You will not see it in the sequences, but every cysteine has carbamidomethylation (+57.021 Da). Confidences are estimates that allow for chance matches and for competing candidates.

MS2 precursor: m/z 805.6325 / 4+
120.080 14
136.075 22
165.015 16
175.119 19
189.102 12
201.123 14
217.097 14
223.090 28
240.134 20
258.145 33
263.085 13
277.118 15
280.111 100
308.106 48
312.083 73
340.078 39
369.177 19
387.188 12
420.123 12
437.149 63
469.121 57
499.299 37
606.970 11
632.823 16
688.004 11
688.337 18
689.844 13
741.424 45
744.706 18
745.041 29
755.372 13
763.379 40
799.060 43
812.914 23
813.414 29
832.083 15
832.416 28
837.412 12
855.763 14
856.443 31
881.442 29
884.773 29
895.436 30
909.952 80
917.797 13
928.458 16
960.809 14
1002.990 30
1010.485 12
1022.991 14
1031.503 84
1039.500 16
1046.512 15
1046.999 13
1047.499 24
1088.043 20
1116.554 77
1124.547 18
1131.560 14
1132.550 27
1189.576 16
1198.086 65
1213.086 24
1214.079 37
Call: unidentified
Precursor neutral mass: 3218.501 Da

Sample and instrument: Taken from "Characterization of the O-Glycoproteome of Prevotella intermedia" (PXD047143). The sample analysed here came from Prevotella intermedia ATCC 25611 = DSM 20706. Sample details: strain: ATCC 25611. Digestion enzyme: trypsin. The instrument used was Orbitrap Fusion Lumos.